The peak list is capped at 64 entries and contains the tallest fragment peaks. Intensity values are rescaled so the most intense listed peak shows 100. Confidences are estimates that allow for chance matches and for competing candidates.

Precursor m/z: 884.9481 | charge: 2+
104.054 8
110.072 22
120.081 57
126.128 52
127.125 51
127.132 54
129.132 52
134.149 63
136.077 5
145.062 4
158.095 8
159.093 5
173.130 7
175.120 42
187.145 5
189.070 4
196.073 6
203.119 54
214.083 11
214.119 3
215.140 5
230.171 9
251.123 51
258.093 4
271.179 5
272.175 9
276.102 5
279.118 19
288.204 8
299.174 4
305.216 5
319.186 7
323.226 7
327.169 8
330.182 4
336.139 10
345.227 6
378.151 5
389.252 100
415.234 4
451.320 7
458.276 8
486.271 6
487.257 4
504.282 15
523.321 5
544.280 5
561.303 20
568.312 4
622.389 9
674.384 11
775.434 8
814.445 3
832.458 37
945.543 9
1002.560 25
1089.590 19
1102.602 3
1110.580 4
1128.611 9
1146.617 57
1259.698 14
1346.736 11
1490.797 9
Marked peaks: 175.120 = y1, 288.204 = y2, 389.252 = y3, 504.282 = y4, 561.303 = y5, 674.384 = y6, 775.434 = y7, 832.458 = y8, 945.543 = y9, 1002.560 = y10, 1089.590 = y11, 1146.617 = y12, 1259.698 = y13, 1346.736 = y14, 1490.797 = y16, 279.118 = b2, 336.139 = b3, 158.095 = y1-NH3, 271.179 = y2-NH3, 486.271 = y4-H2O, 487.257 = y4-NH3, 544.280 = y5-NH3, 814.445 = y8-H2O, 1128.611 = y12-H2O, 251.123 = a2, 145.062 = int GS, 187.145 = int TL-CO, 189.070 = int MG, 215.140 = int TL, 258.093 = int MGS-H2O, 276.102 = int MGS, 104.054 = imm(M), 120.081 = imm(F)
First choice: FMGSSLGSGLGTLGN[Deamidated]TIR [99%]
PTMs: deamidation on N15 | Calculated mass: 1767.8825 Da | Precursor mass error: -0.5 ppm | Bonds covered: 16 of 17 | Source protein: Protein piccolo (Pclo, Q9QYX7) | Species: Mus musculus

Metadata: Source organism: Mus musculus. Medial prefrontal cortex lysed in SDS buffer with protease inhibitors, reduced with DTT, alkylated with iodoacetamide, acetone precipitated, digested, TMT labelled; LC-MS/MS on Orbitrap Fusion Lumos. Experimental condition: material: medial prefrontal cortex. Proteins were cut into peptides with trypsin. The mass spectrometer was Orbitrap Fusion Lumos.